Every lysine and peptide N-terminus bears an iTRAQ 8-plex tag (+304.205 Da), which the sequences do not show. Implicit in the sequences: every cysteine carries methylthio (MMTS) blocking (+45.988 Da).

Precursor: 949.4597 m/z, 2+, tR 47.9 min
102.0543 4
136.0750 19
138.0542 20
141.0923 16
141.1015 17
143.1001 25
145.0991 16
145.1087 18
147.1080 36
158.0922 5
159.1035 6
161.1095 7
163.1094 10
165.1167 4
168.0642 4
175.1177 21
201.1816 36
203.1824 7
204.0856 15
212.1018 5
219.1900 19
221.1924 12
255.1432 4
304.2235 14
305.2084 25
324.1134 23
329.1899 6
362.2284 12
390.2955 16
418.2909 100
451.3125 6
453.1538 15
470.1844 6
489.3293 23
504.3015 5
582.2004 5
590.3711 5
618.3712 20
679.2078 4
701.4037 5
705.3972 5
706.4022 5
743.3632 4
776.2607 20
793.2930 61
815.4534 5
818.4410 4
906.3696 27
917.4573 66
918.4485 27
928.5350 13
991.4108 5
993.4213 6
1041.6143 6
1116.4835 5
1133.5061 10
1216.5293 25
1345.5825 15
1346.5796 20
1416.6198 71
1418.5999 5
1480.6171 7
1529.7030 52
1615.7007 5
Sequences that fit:
* IAEM[+15.9949]NILPNEECR, 99%
Modifications: oxidation on M4
Chemical formula: C71[13C]7H132N21[15N]O26S3
Precursor mass error: -0.1 ppm
Intensity explained: 58%
Cleavages seen: 10 of 12
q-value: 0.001
Protein match: Chymotrypsin-like elastase family member 1 (CELA1, A0A0V1G1I2)
Taxon: Trichinella pseudospiralis
Neutral mass: 1896.905 Da
Residues whose order the peaks leave open: N5-I6, P8-N9
Interpreted peaks:
175.1177 y1
324.1134 y2
453.1538 y3
582.2004 y4
793.2930 y6
906.3696 y7
1133.5061 y9
1480.6171 y12
418.2909 b1
489.3293 b2
618.3712 b3
158.0922 y1-NH3
679.2078 y5-NH3
776.2607 y6-NH3
1116.4835 y9-NH3
1216.5293 y10-CH4SO
1345.5825 y11-CH4SO
1416.6198 y12-CH4SO
701.4037 b4-CH4SO
815.4534 b5-CH4SO
928.5350 b6-CH4SO
1041.6143 b7-CH4SO
390.2955 a1
590.3711 a3
917.4573 precursor-CH4SO 2+
470.1844 int PNEE
102.0543 immonium E
305.2084 whole tag
1346.5796 y11-CH4SO isotope

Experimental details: Organism(s): Trichinella pseudospiralis. Recorded for this sample: material: excretory-secretory products of muscle larvae; time: muscle larva stage; isolates mixed: USA, Australia, Russia (2 channels each). The peptides come from proteins digested with trypsin. Run on Q Exactive.